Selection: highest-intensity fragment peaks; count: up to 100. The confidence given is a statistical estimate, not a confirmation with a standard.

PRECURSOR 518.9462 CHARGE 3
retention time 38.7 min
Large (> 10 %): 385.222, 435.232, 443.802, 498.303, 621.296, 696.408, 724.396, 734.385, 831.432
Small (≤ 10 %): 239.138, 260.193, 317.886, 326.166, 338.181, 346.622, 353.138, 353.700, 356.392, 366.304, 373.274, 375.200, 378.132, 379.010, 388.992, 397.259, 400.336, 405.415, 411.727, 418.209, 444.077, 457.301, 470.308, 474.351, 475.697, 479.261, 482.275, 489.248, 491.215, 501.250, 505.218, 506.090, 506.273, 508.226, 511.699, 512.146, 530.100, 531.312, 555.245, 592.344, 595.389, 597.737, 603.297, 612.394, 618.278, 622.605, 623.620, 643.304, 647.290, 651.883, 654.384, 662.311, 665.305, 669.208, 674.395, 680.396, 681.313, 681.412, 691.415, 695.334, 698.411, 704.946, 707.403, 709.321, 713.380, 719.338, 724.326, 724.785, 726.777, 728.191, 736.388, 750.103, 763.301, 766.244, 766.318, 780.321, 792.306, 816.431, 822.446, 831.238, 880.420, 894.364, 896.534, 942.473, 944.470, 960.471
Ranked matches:
  RLDLPEPLDAPYR (prob. 0.99)
Mods: none; Calculated monoisotopic mass: 1553.8202 Da; Backbone bonds with an ion: 9 of 12; Organism: Caulobacter vibrioides; Measured neutral mass: 1553.817 Da; Order not fixed by the main ion series: R1-D3, Y12-R13
Marked peaks:
ion	m/z
y2+	338.181
b6-H2O++	353.700
b3+	385.222
y3-NH3+	418.209
y3+	435.232
a4+	470.308
y4-NH3+	489.248
b4+	498.303
y4+	506.273
y5+	621.296
b6+	724.396
y6+	734.385
y7+	831.432
y8-H2O+	942.473
y8+	960.471

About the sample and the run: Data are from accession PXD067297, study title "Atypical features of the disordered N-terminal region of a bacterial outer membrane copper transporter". Organism of origin: Caulobacter vibrioides NA1000. Experimental condition: strain: NA1000; medium: PYE. Enzyme used for proteolysis: trypsin. Acquisition instrument: timsTOF Pro.